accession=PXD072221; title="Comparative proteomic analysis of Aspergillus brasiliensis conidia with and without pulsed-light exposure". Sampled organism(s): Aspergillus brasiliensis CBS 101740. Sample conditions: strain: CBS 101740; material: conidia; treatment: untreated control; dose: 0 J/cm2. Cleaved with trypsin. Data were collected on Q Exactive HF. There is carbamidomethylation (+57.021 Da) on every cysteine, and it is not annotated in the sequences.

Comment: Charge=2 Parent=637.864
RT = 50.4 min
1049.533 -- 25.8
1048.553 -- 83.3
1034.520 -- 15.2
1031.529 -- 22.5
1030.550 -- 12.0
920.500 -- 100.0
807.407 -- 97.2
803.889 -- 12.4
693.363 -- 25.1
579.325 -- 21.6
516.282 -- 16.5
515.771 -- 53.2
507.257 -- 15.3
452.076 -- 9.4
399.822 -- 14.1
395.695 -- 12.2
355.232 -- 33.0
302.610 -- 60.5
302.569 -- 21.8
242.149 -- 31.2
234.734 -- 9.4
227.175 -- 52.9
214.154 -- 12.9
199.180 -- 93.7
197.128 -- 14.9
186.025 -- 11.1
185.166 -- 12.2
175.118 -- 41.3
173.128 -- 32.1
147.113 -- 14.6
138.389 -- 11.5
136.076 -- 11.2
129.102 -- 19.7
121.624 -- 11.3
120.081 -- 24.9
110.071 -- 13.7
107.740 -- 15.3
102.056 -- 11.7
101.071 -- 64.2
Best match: LLQINNGTFVR
Reliability: 0.99
PTMs: none; Elemental formula: C57H95N17O16; Monoisotopic mass: 1273.7143 Da; Backbone bonds with an ion: 6 of 10; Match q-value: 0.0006; Source protein: Ribosomal protein L30 ferredoxin-like fold domain-containing protein (ASPBRDRAFT_24561, A0A1L9UYV3); Location: 116-126; Organism: Aspergillus brasiliensis; Order taken from the database: G7-V10
Fragment assignments: 920.500 is y8 | 807.407 is y7 | 199.180 is a2 | 1048.553 is y9 | 101.071 is immonium Q | 515.771 is y9-H2O^2+ | 227.175 is b2 | 175.118 is y1 | 355.232 is b3 | 242.149 is internal LQ | 693.363 is y6 | 120.081 is immonium F | 1031.529 is y9-NH3 | 579.325 is y5 | 214.154 is internal LQ-CO | 395.695 is y7-NH3^2+ | 1030.550 is y9-H2O